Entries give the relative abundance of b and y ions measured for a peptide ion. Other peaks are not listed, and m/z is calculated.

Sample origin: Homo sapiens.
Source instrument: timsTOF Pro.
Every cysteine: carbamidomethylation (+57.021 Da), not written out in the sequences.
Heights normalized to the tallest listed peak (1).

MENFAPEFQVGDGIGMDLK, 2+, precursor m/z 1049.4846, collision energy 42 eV
```text
261.090:0.23 = b2
375.133:0.71 = b3
375.224:0.44 = y3
522.202:0.53 = b4
563.286:0.70 = y5
593.239:1.00 = b5
676.370:0.40 = y6
690.292:0.21 = b6
733.391:0.48 = y7
819.334:0.42 = b7
848.418:0.32 = y8
905.440:0.44 = y9
966.403:0.12 = b8
1004.508:0.14 = y10
1094.461:0.47 = b9
1193.530:0.58 = b10
1279.635:0.64 = y12
1505.730:0.28 = y14
1576.768:0.25 = y15
```

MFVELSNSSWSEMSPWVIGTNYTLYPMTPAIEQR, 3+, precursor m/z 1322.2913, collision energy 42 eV
```text
303.178:1.00 = y2
432.220:0.46 = y3
521.771:0.79 = y9 2+
545.304:0.68 = y4
603.303:0.64 = y10 2+
620.311:0.57 = b5
713.394:0.69 = y6
814.442:0.48 = y7
821.386:0.57 = b7
908.418:0.46 = b8
927.956:0.43 = y16 2+
945.482:0.50 = y8
984.498:0.87 = y17 2+
1042.535:0.82 = y9
1175.599:0.65 = y20 2+
1205.598:0.69 = y10
1318.682:0.41 = y11
1397.604:0.44 = b12
1615.677:0.53 = b14
```

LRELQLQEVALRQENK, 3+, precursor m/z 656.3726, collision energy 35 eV
```text
505.785:1.00 = b8 2+
640.378:0.51 = b5
664.370:0.31 = y11 2+
674.358:0.57 = y5
753.462:0.32 = b6
787.442:0.17 = y6
849.463:0.51 = y14 2+
858.479:0.46 = y7
881.520:0.43 = b7
911.003:0.84 = b15 2+
957.548:0.51 = y8
1086.590:0.29 = y9
1214.649:0.39 = y10
```

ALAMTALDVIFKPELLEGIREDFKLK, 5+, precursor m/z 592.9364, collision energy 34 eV
```text
256.166:0.21 = b3
260.197:0.28 = y2
535.360:0.59 = y4
674.385:1.00 = y11 2+
787.402:0.06 = b8
843.975:0.72 = y14 2+
908.022:0.62 = y15 2+
935.531:0.33 = y7
981.557:0.39 = y16 2+
1048.615:0.06 = y8
1145.146:0.30 = y19 2+
1201.688:0.46 = y20 2+
1234.679:0.45 = y10
1347.763:0.26 = y11
```

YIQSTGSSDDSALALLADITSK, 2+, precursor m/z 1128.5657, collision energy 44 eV
```text
234.145:0.08 = y2
405.213:0.60 = b3
492.245:1.00 = b4
593.293:0.26 = b5
634.341:0.47 = y6
747.425:0.68 = y7
824.378:0.47 = b8
939.405:0.20 = b9
1325.586:0.39 = b13
1622.791:0.08 = b16
```

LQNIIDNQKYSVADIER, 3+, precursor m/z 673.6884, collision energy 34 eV
```text
356.193:0.49 = b3
417.246:0.56 = y3
469.277:0.42 = b4
532.273:0.60 = y4
540.788:0.91 = y9 2+
603.310:1.00 = y5
615.828:0.81 = b10 2+
659.344:0.54 = b11 2+
661.839:0.55 = y11 2+
702.378:0.22 = y6
719.352:0.74 = y12 2+
775.894:0.48 = y13 2+
789.410:0.15 = y7
811.431:0.55 = b7
832.436:0.56 = y14 2+
889.458:0.81 = y15 2+
939.489:0.20 = b8
952.473:0.27 = y8
953.487:0.58 = y16 2+
1080.568:0.26 = y9
1208.627:0.31 = y10
1437.697:0.38 = y12
1487.785:0.06 = b13
```

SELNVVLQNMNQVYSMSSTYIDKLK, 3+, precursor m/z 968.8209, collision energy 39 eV
```text
330.166:0.91 = b3
444.209:0.61 = b4
503.319:0.49 = y4
543.277:0.98 = b5
636.829:0.70 = y11 2+
642.346:0.83 = b6
718.361:0.92 = y12 2+
755.430:0.27 = b7
883.488:0.48 = b8
888.945:0.43 = y15 2+
967.546:0.42 = y8
997.531:0.07 = b9
1011.487:0.43 = y17 2+
1054.578:0.70 = y9
1075.516:0.74 = y18 2+
1128.572:0.21 = b10
1132.058:1.00 = y19 2+
1181.593:0.88 = y20 2+
1231.127:0.36 = y21 2+
1242.615:0.34 = b11
1288.148:0.60 = y22 2+
```

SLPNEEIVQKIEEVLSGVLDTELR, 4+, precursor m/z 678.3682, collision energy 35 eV
```text
288.203:0.60 = y2
417.246:0.60 = y3
633.320:0.77 = y5
746.404:1.00 = y6
845.473:0.39 = y7
882.457:0.14 = b8
902.494:0.32 = y8
1102.610:0.06 = y10
1251.694:0.13 = b11
```

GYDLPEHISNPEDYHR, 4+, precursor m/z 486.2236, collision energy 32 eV
```text
221.092:0.39 = b2
312.178:0.30 = y2
408.685:0.48 = y6 2+
475.241:1.00 = y3
590.268:0.52 = y4
634.294:0.53 = y10 2+
719.311:0.27 = y5
816.363:0.36 = y6
1017.438:0.45 = y8
1267.581:0.31 = y10
```

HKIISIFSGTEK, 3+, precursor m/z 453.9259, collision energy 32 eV
```text
266.161:1.00 = b2
276.155:0.79 = y2
379.245:0.31 = b3
434.225:0.45 = y4
492.329:0.16 = b4
521.257:0.62 = y5
579.361:0.49 = b5
668.325:0.66 = y6
692.445:0.63 = b6
781.409:0.37 = y7
868.441:0.58 = y8
```

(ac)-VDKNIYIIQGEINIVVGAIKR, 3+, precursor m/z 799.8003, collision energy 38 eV
```text
322.216:0.60 = y6 2+
416.298:0.49 = y3
428.292:0.44 = y8 2+
487.335:0.46 = y4
499.251:0.45 = b4
501.287:0.62 = b8 2+
541.856:0.59 = y10 2+
544.357:0.46 = y5
612.335:0.56 = b5
634.888:0.61 = y12 2+
643.425:0.71 = y6
698.917:0.27 = y13 2+
742.493:0.82 = y7
755.459:0.59 = y14 2+
771.912:0.41 = b13 2+
775.398:1.00 = b6
812.001:0.14 = y15 2+
828.454:0.24 = b14 2+
855.577:0.52 = y8
888.483:0.72 = b7
893.533:0.38 = y16 2+
969.620:0.46 = y9
1001.567:0.44 = b8
1007.096:0.36 = y18 2+
1082.704:0.33 = y10
1128.657:0.15 = y20 2+
1129.625:0.38 = b9
1211.747:0.40 = y11
1268.769:0.28 = y12
1315.689:0.36 = b11
1396.827:0.38 = y13
1542.816:0.09 = b13
```